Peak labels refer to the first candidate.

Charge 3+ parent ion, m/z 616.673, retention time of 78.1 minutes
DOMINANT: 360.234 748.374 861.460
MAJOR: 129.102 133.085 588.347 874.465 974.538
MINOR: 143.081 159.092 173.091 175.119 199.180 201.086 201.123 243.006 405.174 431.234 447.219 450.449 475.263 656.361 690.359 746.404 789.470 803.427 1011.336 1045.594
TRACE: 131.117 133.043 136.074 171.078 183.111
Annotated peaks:
mz,ion
175.12,y1 +R
360.23,y3 +GK
475.26,y4 +D
588.35,y5 +L
748.37,y6 +C[+57.0215]
861.46,y7 +L
431.23,y7 2+
974.54,y8 +L
1045.59,y9 +A
746.40,y13 2+
656.36,b6
803.43,b7 +F
874.47,b8 +A
201.12,a2
405.17,internal ADFA
133.04,immonium C(cam)
Peptide call: DLKLADFALLC[+57.0215]LDGKR - 0.99
Bond coverage: 10 of 15
Source protein: Lactotransferrin (LTF, P02788)
Precursor neutral mass: 1846.997 Da

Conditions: Taxonomy: Homo sapiens. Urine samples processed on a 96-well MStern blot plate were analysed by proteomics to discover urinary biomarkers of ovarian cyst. Experimental condition: material: urine; method: MStern blot, Q Exactive, 75 min gradient, DDA. The digest was prepared with trypsin. Fragmentation method: HCD.